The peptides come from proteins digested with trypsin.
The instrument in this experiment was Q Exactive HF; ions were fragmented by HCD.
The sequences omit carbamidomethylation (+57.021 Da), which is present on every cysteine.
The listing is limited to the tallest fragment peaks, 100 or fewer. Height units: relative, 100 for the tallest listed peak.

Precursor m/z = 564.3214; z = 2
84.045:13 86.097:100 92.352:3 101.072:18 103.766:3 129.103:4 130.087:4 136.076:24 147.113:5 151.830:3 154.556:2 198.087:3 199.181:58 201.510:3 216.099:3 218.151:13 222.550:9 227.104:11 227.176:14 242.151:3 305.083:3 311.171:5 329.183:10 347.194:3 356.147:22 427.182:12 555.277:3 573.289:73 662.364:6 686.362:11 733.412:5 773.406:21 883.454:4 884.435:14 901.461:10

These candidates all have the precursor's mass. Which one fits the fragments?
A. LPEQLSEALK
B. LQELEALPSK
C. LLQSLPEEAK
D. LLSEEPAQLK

LLQSLPEEAK, choice C. Ion types: b and y; matched: 1 for A, 2 for B, 7 for C and 3 for D.

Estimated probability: 99%
Fragment ions:
* 86.097 = imm L/I
* 573.289 = y(5)
* 199.181 = a(2)
* 356.147 = internal PEE
* 773.406 = y(7)
* 101.072 = imm Q
* 884.435 = y(8)-NH3
* 227.176 = b(2)
* 84.045 = imm E-H2O
* 218.151 = y(2)
* 427.182 = internal PEEA
* 227.104 = internal PE
* 901.461 = y(8)
* 329.183 = y(3)-H2O
* 147.113 = y(1)
* 883.454 = y(8)-H2O
* 130.087 = y(1)-NH3
* 129.103 = y(1)-H2O
* 198.087 = internal QS-H2O
* 555.277 = y(5)-H2O
* 347.194 = y(3)
* 242.151 = internal LQ
* 216.099 = internal QS